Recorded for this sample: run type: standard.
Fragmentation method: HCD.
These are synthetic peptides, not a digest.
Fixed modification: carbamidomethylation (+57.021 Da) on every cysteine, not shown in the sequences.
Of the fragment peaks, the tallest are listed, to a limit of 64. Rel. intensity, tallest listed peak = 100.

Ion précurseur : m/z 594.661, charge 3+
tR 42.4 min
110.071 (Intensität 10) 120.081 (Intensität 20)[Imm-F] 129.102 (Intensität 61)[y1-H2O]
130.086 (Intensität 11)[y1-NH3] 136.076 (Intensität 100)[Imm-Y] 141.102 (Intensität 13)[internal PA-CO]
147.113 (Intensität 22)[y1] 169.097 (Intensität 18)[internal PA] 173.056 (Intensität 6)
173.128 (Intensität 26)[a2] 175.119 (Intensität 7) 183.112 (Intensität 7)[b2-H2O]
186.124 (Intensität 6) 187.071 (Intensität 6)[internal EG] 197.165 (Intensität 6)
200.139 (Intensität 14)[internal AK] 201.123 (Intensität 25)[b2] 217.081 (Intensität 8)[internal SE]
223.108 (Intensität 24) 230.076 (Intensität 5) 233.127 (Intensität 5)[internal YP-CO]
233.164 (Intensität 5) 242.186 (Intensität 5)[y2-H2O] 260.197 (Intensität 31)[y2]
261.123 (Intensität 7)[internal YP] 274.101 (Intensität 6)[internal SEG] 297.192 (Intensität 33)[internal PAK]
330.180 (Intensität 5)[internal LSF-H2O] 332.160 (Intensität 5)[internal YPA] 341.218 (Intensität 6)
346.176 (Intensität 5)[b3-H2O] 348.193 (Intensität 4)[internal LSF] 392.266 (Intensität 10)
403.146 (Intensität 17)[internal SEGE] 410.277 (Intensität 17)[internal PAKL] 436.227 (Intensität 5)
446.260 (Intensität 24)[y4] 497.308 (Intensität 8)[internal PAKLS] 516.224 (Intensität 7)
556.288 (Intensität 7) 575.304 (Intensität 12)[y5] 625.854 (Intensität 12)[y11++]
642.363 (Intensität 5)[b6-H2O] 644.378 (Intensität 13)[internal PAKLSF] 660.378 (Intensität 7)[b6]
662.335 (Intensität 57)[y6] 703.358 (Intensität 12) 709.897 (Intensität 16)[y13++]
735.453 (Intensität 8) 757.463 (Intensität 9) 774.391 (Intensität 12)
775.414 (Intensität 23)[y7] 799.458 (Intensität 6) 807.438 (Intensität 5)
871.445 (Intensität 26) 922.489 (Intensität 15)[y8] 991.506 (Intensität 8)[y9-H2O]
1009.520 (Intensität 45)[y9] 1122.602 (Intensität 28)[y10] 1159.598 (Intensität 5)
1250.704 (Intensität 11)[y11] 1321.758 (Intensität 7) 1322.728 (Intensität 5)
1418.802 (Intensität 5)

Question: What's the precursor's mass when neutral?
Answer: Evaluating 3 × (m/z − 1.00728) gives 1780.961 Da.

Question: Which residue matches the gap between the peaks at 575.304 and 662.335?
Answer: The gap is 87.031, which matches serine (S), residue mass 87.032.

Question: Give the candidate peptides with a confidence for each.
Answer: ISYPAKLSFISEGEIK
P(correct): 0.99
Close rivals: none